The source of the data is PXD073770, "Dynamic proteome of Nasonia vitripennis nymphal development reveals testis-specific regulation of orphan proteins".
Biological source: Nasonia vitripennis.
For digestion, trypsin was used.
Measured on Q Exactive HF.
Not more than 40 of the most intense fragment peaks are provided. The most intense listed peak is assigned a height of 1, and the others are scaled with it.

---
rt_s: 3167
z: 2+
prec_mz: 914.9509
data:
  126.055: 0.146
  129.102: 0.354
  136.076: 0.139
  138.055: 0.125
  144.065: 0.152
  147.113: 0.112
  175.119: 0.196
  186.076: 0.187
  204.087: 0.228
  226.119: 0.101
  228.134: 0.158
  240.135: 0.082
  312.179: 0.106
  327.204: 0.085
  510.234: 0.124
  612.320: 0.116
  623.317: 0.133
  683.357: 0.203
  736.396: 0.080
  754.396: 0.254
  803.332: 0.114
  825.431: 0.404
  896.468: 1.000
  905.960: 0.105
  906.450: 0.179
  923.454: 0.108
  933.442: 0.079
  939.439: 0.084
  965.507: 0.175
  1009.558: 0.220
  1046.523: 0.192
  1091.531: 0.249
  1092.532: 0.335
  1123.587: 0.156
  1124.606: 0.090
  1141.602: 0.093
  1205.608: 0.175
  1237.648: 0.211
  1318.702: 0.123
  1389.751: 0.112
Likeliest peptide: IDSEFNNIAAAAQTAHR
Probability correct: 99%
Alternatives: none in contention
Mods: none; Error: +0.5 ppm; Backbone bonds with an ion: 10 of 16; Protein match: Uncharacterized protein (A0A7M7LJU2); Organism: Nasonia vitripennis; Precursor neutral mass: 1827.887 Da; Residues the ladder does not order: I1-F5, Q13-A15
Assigned peaks: y9 = 896.468 | y8 = 825.431 | y7 = 754.396 | y10 = 1009.558 | y12 = 1237.648 | y6 = 683.357 | y1 = 175.119 | int(NI) = 228.134 | y11 = 1123.587 | y5 = 612.320 | y2 = 312.179 | int(IAAA) = 327.204 | b8 = 933.442